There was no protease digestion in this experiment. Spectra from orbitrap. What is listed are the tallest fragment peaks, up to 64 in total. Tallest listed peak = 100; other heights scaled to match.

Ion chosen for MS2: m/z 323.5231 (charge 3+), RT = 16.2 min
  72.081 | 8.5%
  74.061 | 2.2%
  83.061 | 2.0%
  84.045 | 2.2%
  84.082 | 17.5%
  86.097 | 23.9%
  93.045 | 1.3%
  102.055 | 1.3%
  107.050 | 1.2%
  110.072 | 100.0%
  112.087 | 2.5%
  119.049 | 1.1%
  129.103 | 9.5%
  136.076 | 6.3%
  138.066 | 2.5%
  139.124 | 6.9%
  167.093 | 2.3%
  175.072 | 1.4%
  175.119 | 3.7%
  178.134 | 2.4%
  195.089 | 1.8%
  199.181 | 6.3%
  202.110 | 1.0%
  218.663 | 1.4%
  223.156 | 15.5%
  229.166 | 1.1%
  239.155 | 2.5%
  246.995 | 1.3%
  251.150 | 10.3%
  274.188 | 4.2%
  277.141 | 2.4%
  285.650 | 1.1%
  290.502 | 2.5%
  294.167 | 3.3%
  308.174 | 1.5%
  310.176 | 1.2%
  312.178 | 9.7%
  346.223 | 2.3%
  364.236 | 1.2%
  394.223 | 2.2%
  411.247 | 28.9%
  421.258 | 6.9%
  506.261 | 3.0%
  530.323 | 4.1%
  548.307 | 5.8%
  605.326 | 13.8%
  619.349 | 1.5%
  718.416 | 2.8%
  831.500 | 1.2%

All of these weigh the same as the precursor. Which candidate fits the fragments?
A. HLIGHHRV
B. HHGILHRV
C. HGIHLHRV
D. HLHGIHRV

It's A: HLIGHHRV.

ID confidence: near certain
Fragment annotation:
274.188	y_2
411.247	y_3
548.307	y_4
605.326	y_5
718.416	y_6
831.500	y_7
251.150	b_2
364.236	b_3
421.258	b_4
394.223	y_3-NH3
346.223	b_3-H2O
223.156	a_2
167.093	internal GH-CO
195.089	internal GH
294.167	internal HR
308.174	internal IGH
72.081	imm(V)
86.097	imm(L/I)
110.072	imm(H)
112.087	imm(R-NH3)